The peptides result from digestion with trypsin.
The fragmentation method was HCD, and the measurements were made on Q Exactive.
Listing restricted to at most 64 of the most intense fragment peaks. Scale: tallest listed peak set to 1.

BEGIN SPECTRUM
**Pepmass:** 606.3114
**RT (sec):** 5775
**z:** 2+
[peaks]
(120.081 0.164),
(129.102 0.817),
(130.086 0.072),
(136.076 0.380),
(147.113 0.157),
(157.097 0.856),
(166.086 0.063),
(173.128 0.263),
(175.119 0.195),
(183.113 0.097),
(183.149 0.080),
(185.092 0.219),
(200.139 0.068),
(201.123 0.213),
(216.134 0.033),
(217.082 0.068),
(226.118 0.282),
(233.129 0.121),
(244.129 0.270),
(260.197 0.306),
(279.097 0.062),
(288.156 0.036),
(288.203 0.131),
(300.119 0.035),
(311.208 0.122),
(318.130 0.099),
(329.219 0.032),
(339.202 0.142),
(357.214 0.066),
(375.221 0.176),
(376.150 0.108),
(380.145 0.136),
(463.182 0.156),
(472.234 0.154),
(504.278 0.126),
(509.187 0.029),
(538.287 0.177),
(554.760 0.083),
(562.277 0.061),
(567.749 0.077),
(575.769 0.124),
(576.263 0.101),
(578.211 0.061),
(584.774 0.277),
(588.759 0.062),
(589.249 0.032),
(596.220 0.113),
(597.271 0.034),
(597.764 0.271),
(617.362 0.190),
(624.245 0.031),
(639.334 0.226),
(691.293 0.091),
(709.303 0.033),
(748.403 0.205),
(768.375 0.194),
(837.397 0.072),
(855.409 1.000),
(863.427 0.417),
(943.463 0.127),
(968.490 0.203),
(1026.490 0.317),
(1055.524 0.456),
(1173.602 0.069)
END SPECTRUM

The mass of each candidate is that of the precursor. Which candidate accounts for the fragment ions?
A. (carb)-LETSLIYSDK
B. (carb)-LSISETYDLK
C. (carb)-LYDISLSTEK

(carb)-LSISETYDLK, option B. Ion matches (b and y): 3 for A, 13 for B and 3 for C.

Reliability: 85%
Peak identities: 855.409 is y7, 157.097 is b1, 129.102 is a1, 1055.524 is y9, 136.076 is Y immonium, 260.197 is y2, 226.118 is b2-H2O, 244.129 is b2, 173.128 is int. SI-CO, 639.334 is y5, 201.123 is int. SI, 968.490 is y8, 768.375 is y6, 538.287 is y4, 375.221 is y3, 147.113 is y1, 339.202 is b3-H2O, 380.145 is int. TYD, 318.130 is int. SET, 183.113 is int. SI-H2O, 130.086 is y1-NH3, 837.397 is b7, 217.082 is int. SE, 357.214 is b3, 279.097 is int. YD, 288.156 is int. SIS, 300.119 is int. SET-H2O, 216.134 is a2, 329.219 is a3, 509.187 is int. ETYD